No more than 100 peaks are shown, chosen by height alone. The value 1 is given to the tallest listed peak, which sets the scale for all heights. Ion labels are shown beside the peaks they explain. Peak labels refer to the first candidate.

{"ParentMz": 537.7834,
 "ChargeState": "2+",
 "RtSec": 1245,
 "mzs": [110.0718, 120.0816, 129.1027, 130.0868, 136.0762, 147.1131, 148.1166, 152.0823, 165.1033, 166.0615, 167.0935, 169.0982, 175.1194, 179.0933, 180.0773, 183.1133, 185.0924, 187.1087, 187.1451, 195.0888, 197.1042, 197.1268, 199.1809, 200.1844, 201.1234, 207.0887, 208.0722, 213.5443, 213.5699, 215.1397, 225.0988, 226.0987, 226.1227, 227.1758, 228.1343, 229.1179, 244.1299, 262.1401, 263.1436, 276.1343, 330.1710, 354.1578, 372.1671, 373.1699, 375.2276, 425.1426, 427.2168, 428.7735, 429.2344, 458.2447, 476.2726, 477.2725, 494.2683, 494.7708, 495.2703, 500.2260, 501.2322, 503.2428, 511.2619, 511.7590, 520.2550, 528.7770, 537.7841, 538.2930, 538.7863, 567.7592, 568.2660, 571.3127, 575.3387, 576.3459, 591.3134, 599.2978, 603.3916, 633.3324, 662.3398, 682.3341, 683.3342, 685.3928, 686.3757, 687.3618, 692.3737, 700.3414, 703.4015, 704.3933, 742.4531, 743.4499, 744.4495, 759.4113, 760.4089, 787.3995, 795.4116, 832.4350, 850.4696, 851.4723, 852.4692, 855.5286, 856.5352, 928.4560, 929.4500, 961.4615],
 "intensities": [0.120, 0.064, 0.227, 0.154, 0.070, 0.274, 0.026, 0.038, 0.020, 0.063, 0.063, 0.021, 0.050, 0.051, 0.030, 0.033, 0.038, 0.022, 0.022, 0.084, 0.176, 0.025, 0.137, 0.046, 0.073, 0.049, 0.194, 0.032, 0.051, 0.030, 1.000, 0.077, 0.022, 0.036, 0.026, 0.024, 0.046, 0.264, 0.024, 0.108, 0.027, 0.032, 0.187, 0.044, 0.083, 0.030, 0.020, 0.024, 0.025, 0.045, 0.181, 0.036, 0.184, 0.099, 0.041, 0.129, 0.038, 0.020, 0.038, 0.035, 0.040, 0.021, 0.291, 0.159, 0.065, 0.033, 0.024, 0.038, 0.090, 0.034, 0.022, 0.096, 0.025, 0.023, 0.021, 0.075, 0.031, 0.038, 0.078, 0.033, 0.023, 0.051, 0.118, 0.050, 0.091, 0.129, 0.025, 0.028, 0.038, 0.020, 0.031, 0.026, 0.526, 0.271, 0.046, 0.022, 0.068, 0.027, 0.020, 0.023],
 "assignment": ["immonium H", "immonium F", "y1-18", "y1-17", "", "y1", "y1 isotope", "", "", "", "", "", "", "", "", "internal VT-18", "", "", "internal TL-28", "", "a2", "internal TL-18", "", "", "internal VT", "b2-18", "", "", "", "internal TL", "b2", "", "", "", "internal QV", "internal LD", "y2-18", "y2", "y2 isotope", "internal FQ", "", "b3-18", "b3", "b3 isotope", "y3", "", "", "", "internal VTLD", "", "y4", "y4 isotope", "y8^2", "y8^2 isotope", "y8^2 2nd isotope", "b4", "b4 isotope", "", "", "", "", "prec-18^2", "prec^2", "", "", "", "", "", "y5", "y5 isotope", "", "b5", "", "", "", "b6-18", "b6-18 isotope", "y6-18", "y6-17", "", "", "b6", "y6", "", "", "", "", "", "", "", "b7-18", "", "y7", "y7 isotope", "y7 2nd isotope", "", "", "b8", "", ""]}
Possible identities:
#1 SHFQVTLDK - confident, 99%
Elemental formula: C48H75N13O15
Calculated monoisotopic mass: 1073.5506 Da
Mass error: +1.6 ppm
Cleavages seen: 8 of 8
Organism: Danio rerio
Measured neutral mass: 1073.552 Da

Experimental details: The analysed material came from Danio rerio. Experimental condition: material: gastrointestinal tract. Enzymatic digestion was performed using trypsin. Acquisition details: instrument Q Exactive HF, fragmentation HCD.